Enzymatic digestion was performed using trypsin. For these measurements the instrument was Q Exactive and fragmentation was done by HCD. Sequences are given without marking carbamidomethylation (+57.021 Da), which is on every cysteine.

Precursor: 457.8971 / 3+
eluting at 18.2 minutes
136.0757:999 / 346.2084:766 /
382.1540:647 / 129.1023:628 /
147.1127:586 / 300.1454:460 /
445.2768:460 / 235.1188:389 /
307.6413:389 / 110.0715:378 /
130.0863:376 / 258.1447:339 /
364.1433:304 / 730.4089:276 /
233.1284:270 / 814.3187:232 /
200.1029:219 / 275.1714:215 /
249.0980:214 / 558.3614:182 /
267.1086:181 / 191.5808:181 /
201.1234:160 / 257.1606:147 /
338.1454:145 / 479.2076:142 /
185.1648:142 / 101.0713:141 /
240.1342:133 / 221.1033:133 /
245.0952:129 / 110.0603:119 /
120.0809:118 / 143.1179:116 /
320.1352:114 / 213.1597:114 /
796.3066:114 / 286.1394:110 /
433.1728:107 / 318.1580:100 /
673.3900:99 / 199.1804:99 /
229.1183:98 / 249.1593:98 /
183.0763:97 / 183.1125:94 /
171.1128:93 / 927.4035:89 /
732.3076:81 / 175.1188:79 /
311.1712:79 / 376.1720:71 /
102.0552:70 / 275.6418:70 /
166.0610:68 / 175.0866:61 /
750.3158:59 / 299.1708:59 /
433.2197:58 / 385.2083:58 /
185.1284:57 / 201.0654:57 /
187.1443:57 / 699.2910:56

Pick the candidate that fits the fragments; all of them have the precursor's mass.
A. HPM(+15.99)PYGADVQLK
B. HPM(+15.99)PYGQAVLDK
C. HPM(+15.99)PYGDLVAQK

HPM(+15.99)PYGDLVAQK, listed as C. Matched b and y ions: 8 for A, 8 for B and 14 for C.

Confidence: 0.99
Peak identities: imm(Q) = 101.0713, imm(H) = 110.0715, y1-H2O = 129.1023, y1-NH3 = 130.0863, imm(Y) = 136.0757, VA-CO internal = 143.1179, y1 = 147.1127, VA internal = 171.1128, LV-CO internal = 185.1648, b3++ = 191.5808, AQ internal = 200.1029, DL-CO internal = 201.1234, LV internal = 213.1597, DL internal = 229.1183, b2 = 235.1188, PM(+15.99) internal = 245.0952, y2-H2O = 257.1606, y2-NH3 = 258.1447, y2 = 275.1714, GDL internal = 286.1394, VAQ internal = 299.1708, b3-CH4SO = 318.1580, y3 = 346.2084, b3-H2O = 364.1433, b3 = 382.1540, GDLV internal = 385.2083, PYGD internal = 433.1728, y4 = 445.2768, b4 = 479.2076, y5 = 558.3614, y6 = 673.3900, b6 = 699.2910, y7 = 730.4089, b7-CH4SO = 750.3158, b7-H2O = 796.3066, b7 = 814.3187, b8 = 927.4035